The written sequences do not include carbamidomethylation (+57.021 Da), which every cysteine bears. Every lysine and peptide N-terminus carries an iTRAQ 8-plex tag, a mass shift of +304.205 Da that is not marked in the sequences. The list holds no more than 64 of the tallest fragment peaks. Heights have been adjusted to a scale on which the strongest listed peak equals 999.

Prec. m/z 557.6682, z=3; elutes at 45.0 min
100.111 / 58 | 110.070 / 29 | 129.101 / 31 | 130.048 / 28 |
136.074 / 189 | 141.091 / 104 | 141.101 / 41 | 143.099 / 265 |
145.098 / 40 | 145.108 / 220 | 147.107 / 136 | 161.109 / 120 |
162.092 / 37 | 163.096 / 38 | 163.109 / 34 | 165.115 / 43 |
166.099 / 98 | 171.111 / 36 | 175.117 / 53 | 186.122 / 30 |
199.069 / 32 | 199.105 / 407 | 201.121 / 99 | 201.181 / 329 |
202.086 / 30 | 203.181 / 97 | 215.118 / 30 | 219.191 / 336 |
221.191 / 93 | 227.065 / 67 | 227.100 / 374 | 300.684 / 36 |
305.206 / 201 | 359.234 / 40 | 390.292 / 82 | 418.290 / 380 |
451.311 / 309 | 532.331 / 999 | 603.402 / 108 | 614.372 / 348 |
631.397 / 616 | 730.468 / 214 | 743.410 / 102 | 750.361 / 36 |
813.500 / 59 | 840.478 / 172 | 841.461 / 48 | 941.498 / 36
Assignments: 136.074 (Y immonium); 171.111 (int(TP-CO)); 199.105 (int(TP)); 201.121 (int(VT)); 227.100 (int(PE)); 305.206 (intact tag); 390.292 (a1); 418.290 (b1); 451.311 (y1); 532.331 (b2); 603.402 (a3); 614.372 (y2); 631.397 (b3); 730.468 (b4); 743.410 (y3); 813.500 (b5-H2O)
Candidates, best first:
1) INVVTPEYK | 0.99
Mods: only the fixed ones; Molecular formula: C63[13C]14H127N17[15N]2O21; Calculated mass: 1669.9864 Da; Error: -2.2 ppm; Intensity explained: 62%; Bond coverage: 7 of 8; From protein: AB hydrolase-1 domain-containing protein (Dmel\CG17097, E2QCS7); Species: Drosophila melanogaster; Observed mass: 1669.983 Da

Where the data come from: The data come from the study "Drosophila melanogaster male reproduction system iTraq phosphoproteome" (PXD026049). This sample is of Drosophila melanogaster origin. The sample: material: male reproductive system (testis, accessory gland, ejaculatory duct, ejaculatory bulb); extract: TiO2 phosphopeptide enrichment; mixed conditions: Wolbachia wMel-infected and uninfected males, 3 replicates each. Cleaved with trypsin. Fragment spectra were generated by HCD and measured on Q Exactive HF.